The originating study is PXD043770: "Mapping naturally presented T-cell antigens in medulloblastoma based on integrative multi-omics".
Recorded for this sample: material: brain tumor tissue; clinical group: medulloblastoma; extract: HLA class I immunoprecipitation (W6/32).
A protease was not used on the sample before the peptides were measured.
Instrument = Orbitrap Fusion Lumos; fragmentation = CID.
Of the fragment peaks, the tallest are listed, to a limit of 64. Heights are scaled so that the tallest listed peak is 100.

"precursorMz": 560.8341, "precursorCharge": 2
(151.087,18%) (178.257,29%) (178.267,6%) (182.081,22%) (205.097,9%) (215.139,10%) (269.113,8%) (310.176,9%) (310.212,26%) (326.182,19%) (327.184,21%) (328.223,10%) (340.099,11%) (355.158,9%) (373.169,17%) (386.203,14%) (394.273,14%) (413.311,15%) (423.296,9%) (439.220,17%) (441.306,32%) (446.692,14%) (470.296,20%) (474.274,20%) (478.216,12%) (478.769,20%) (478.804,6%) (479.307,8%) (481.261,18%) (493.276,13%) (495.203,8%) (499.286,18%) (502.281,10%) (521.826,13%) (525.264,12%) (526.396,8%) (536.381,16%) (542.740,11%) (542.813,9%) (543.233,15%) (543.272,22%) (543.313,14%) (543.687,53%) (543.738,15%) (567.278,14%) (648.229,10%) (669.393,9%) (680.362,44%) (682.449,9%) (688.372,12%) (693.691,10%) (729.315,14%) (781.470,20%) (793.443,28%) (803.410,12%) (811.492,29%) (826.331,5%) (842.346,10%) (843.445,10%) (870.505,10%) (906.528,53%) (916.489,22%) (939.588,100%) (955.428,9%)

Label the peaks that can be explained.
mz,ion
939.59,b8
906.53,y7
680.36,y5
441.31,b4
811.49,b7
793.44,y6
310.21,b3-H2O
182.08,y1
470.30,b8^2
499.29,int LQEK
439.22,y3
536.38,b5-H2O
413.31,a4
567.28,y4
386.20,int QEK
328.22,b3
215.14,b2
310.18,y2
682.45,b6
423.30,b4-H2O

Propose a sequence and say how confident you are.
LTLILQEKY - 99%

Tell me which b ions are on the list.
b2, b3, b4, b6, b7 and b8.

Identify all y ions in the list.
y1, y2, y3, y4, y5, y6 and y7.